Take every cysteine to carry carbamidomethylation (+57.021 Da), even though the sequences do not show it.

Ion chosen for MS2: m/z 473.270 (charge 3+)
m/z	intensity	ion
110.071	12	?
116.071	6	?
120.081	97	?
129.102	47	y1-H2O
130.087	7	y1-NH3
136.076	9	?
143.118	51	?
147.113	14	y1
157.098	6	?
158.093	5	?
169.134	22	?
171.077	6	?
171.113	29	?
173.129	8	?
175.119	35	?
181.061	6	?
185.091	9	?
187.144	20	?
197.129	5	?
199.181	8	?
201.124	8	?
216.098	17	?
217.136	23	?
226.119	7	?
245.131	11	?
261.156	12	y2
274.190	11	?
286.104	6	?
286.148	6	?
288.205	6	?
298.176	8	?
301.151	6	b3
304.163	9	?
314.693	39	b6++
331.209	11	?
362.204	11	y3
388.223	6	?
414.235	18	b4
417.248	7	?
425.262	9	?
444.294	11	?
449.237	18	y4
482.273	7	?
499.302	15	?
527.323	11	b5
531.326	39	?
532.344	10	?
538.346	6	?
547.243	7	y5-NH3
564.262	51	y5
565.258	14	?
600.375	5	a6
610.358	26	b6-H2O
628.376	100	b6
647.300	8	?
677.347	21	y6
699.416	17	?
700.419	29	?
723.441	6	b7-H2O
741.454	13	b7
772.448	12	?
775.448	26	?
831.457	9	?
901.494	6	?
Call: KGDILTLLN(+0.98)STNK (confident, 99%)
Modifications: deamidation on N9
Elemental formula: C61H108N16O22
Species: Oryctolagus cuniculus
Precursor neutral mass: 1416.788 Da

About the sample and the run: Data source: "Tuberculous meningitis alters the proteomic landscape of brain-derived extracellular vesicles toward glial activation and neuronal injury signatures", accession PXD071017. Material from Oryctolagus cuniculus was analysed. The digest was prepared with trypsin. The instrument was Orbitrap Exploris 240.